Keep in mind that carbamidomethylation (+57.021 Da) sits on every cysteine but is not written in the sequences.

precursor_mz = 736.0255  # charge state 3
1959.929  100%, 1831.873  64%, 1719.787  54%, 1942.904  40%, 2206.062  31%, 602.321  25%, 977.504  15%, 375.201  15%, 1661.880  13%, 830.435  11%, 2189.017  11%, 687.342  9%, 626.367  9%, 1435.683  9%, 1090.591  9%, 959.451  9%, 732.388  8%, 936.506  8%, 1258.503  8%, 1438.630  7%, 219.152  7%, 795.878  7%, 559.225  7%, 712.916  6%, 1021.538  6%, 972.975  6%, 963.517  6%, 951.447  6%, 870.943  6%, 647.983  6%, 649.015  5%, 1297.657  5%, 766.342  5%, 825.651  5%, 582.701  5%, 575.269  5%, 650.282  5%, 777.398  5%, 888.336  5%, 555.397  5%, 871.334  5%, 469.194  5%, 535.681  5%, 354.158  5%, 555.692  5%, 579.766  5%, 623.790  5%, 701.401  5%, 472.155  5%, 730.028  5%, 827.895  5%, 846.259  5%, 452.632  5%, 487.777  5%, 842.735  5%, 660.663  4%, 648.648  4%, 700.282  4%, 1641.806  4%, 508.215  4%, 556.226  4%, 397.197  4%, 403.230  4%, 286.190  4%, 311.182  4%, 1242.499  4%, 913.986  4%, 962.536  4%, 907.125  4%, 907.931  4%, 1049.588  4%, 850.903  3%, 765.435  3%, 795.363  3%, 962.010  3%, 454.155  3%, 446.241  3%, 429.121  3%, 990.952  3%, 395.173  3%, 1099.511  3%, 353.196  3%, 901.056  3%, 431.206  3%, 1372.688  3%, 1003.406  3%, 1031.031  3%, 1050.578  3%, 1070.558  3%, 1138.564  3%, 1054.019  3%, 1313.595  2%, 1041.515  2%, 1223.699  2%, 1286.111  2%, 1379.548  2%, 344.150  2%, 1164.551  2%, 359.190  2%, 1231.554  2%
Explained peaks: 403.23 = y3; 602.32 = y5; 701.40 = y6; 830.44 = y7; 977.50 = y8; 1090.59 = y9; 795.36 = y13^2+; 1831.87 = y15; 1959.93 = y16; 375.20 = b3; 1297.66 = y11-NH3; 850.90 = y14-H2O^2+; 907.93 = y15-NH3^2+; 1942.90 = y16-NH3; 219.15 = a2; 730.03 = parent-H2O^3+; 2206.06 = parent
Putative peptide: FVQLEDCSHIFEVQALDR (99%)
Molecular formula: C97H148N26O31S; Calculated mass: 2205.0525 Da; Explained intensity: 44%; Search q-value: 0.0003; Source protein: NFX1-type zinc finger-containing protein 1 (Znfx1, Q8R151); Neutral mass: 2205.055 Da; Order taken from the database: F1-V2, L4-E5, D6-H9, Q14-A15, L16-R18

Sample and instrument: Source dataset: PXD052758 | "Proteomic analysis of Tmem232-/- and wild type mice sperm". Species sampled: Mus musculus. The proteins underwent trypsin digestion. Instrument | timsTOF Pro. Note that fragments of known charge are reported as if singly charged.